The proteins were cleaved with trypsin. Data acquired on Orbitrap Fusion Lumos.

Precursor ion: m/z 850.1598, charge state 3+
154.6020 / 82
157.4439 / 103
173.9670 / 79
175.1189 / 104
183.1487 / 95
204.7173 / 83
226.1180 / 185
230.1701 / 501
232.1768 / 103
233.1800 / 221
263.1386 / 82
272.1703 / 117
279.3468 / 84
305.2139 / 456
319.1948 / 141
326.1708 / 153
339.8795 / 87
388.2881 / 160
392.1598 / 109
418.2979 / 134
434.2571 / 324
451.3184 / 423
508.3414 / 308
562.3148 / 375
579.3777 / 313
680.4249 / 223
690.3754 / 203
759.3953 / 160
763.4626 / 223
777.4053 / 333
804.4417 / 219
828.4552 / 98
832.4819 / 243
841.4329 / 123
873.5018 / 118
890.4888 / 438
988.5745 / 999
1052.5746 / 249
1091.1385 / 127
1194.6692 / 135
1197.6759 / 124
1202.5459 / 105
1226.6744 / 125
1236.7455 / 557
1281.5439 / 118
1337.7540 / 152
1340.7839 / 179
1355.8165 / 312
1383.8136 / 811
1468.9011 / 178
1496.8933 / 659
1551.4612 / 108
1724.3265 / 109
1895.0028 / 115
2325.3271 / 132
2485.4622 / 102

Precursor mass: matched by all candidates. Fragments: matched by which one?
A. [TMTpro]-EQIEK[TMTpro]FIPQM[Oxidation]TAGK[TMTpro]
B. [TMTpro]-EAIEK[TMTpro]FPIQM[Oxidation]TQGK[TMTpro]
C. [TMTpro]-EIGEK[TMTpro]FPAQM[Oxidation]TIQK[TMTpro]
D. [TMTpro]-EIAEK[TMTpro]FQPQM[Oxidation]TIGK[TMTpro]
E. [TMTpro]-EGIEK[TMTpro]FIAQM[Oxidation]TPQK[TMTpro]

A: [TMTpro]-EQIEK[TMTpro]FIPQM[Oxidation]TAGK[TMTpro].

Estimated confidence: confident
Peak identities: intact tag at 305.21, b1 at 434.26, y1 at 451.32, y2 at 508.34, b2 at 562.31, y3 at 579.38, y4 at 680.42, y5-CH4SO at 763.46, b4 at 804.44, y7-CH4SO at 988.57, y7 at 1052.57, b5 at 1236.75, a6 at 1355.82, b6 at 1383.81, a7 at 1468.90, b7 at 1496.89